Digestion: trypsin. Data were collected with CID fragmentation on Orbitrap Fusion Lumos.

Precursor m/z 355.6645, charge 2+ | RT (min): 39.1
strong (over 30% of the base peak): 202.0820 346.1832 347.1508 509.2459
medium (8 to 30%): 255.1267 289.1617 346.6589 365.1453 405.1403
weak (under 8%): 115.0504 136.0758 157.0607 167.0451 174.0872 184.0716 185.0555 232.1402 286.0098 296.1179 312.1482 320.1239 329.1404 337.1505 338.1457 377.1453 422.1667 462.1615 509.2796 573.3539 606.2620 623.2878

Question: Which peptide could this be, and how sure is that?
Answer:
1) SNYGGGR (98%)

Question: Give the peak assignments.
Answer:
232.1402  y2
289.1617  y3
346.1832  y4
509.2459  y5
255.1267  y5++
623.2878  y6
312.1482  y6++
202.0820  b2
365.1453  b3
422.1667  b4
606.2620  y6-NH3
184.0716  b2-H2O
185.0555  b2-NH3
405.1403  b4-NH3
462.1615  b5-NH3
174.0872  a2
337.1505  a3
346.6589  precursor-H2O++
347.1508  precursor-NH3++
115.0504  internal-GG
136.0758  imm(Y)

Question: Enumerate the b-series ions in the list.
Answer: b2, b3 and b4.